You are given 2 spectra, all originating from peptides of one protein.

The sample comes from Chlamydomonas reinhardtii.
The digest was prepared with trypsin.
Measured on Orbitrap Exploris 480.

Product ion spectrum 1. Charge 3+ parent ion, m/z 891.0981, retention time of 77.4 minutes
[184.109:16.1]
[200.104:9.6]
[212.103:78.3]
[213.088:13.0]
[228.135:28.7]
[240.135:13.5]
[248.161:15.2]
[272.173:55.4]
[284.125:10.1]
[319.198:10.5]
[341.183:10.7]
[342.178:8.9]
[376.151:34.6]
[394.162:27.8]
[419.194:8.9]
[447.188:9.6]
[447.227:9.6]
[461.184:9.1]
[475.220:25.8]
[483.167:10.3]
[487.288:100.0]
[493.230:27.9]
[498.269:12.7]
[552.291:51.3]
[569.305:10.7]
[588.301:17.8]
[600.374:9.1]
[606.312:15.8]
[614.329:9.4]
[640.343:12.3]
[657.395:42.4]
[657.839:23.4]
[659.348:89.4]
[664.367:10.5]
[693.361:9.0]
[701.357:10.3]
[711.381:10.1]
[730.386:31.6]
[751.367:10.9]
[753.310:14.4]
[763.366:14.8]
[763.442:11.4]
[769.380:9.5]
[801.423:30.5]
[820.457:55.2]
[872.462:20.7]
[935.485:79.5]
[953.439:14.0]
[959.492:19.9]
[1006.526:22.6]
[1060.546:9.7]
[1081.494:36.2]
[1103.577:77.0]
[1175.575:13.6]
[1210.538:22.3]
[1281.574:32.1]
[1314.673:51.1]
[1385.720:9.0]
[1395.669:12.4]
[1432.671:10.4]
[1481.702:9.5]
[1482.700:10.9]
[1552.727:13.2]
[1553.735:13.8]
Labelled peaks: 248.161 is y2 +TK, 319.198 is y3 +A, 487.288 is y5 +PA, 600.374 is y6 +L, 657.395 is y7 +G, 820.457 is y8 +Y, 935.485 is y9 +D, 1006.526 is y10 +A, 1103.577 is y11 +P, 552.291 is y11++, 1314.673 is y13 +PN, 657.839 is y13++, 1385.720 is y14 +A, 693.361 is y14++, 394.162 is b3 +ETY, 493.230 is b4 +V, 606.312 is b5 +L, 769.380 is b6 +Y, 213.088 is b2-H2O, 376.151 is b3-H2O, 475.220 is b4-H2O, 588.301 is b5-H2O, 751.367 is b6-H2O, 184.109 is int(PN-CO), 212.103 is int(PN), 240.135 is int(AAP), 284.125 is int(PAD), 341.183 is int(TAAP), 447.188 is int(PADY)
Top hit: ETYVLYQC[Carbamidomethyl]GTAAPNPADYGLPAATK
Estimated probability: 99%

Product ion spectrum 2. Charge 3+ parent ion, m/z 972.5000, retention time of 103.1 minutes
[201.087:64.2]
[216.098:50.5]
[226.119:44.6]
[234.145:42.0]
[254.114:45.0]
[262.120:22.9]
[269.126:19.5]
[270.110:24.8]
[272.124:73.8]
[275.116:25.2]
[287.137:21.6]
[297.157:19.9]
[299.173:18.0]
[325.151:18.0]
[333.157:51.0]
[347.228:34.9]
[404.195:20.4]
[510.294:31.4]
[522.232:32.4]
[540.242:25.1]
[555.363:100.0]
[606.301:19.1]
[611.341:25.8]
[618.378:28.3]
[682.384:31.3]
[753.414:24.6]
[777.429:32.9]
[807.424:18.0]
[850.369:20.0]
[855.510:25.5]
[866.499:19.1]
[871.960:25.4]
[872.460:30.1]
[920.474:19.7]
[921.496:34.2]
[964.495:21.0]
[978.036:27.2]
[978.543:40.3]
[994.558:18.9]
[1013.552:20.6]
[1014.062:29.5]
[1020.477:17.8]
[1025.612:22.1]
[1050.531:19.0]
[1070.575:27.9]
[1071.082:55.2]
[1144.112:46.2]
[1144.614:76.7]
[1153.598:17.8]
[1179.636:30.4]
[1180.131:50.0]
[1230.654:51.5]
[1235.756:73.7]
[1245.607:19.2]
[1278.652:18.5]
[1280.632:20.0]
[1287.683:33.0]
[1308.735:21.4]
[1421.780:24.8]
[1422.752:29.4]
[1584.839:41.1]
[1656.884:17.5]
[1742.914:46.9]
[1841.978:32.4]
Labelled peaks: 234.145 is y2 +SK, 347.228 is y3 +L, 510.294 is y4 +Y, 611.341 is y5 +T, 682.384 is y6 +A, 753.414 is y7 +A, 866.499 is y8 +L, 994.558 is y9 +Q, 1421.780 is y13, 1584.839 is y14 +Y, 1742.914 is y16 +SA, 871.960 is y16++, 1841.978 is y17 +V, 921.496 is y17++, 978.036 is y18++ +I, 1013.552 is y19++ +A, 1070.575 is y20++ +N, 1144.112 is y21++ +F, 1179.636 is y22++ +A, 201.087 is b2 +EA, 272.124 is b3 +A, 1278.652 is y24-NH3++, 254.114 is b3-H2O, 325.151 is b4-H2O, 540.242 is b6-H2O, 269.126 is int(ANT-H2O), 287.137 is int(ANT), 299.173 is int(NAI), 333.157 is int(AFN), 404.195 is int(AFNA), 872.460 is y16++ M+1, 978.543 is y18++ M+1, 1014.062 is y19++ M+1, 1071.082 is y20++ M+1, 1144.614 is y21++ M+1, 1180.131 is y22++ M+1
Top hit: EAAANTAFNAIVSAYNANKQLAATYLSK
Estimated probability: 99%

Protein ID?
Flagellar associated protein (CHLRE_02g081050v5, A0A2K3E0J7).

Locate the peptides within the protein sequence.
ETYVLYQCGTAAPNPADYGLPAATK (89-113), EAAANTAFNAIVSAYNANKQLAATYLSK (218-245).

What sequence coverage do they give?
Coverage 10% (53/529 residues).